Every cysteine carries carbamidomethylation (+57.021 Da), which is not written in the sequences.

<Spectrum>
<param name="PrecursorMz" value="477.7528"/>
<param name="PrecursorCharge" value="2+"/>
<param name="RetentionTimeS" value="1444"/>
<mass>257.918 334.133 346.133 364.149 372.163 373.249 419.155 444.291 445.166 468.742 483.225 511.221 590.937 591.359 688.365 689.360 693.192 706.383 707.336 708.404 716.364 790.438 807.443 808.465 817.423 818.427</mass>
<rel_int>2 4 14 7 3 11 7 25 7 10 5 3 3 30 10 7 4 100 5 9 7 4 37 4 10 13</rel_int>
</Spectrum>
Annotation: 373.249 y3 +VVR, 444.291 y4 +A, 591.359 y5 +F, 706.383 y6 +D, 807.443 y7 +T, 364.149 b3 +FTD, 511.221 b4 +F, 688.365 y6-H2O, 689.360 y6-NH3, 346.133 b3-H2O, 483.225 a4, 468.742 precursor-H2O++
Shortlist: {"FTDFAVVR": "99%"}
Modifications: none
Elemental formula: C45H67N11O12
Theoretical neutral mass: 953.4971 Da
Mass error: -6.3 ppm
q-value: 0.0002
Precursor neutral mass: 953.491 Da
Residues whose order the peaks leave open: V6-R8

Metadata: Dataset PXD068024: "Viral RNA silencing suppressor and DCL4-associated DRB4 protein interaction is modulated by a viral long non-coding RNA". Species of origin: Nicotiana benthamiana. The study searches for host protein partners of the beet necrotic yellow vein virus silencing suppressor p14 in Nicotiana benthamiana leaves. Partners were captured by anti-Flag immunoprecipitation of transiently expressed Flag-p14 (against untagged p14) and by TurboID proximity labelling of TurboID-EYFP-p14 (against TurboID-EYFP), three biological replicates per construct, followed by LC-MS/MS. Conditions of this sample: material: leaf; treatment: TurboID-EYFP-p14 (bait); extract: streptavidin enrichment of biotinylated proteins; dose: 200 µM biotin; time: 40 h post-infiltration plus 6 h biotin; method: timsTOF Pro 2, DDA. The peptides come from proteins digested with trypsin.